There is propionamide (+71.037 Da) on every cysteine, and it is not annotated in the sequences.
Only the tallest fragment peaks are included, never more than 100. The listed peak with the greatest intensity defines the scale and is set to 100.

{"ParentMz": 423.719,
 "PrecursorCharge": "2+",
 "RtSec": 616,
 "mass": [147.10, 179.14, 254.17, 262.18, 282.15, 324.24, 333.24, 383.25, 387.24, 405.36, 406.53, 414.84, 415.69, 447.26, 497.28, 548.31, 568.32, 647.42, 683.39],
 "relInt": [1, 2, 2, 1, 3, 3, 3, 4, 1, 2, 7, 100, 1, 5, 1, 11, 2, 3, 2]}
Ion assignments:
147.10,y1
262.18,y2
333.24,y3
447.26,y4
548.31,y5
647.42,y6
324.24,y6++
282.15,b3-NH3
383.25,b4-NH3
497.28,b5-NH3
568.32,b6-NH3
683.39,b7-NH3
414.84,p-H2O++
Rank 1: QAVTNADK - very high
Molecular formula: C34H59N11O14; Calculated mass: 845.4243 Da; Matched intensity: 90%; Source protein: Chaperone protein DnaK (dnaK, Q182E8); Protein's organism: Clostridioides difficile; Neutral mass: 845.423 Da; Residues whose order the peaks leave open: Q1-A2

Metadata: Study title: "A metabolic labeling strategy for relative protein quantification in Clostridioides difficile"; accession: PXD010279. Taxonomy: Clostridioides difficile 630. Conditions of this sample: strain: 630Δerm; material: cells; extract: cytosolic protein fraction; medium: brain heart infusion (BHI) complex medium; time: late exponential phase; internal standard: 15N-labelled cells grown on 15N-CDCM. For digestion, trypsin was used. The fragmentation method was CID, and the measurements were made on LTQ Orbitrap Velos. Low-resolution MS/MS; allow 0.5 m/z on fragment masses.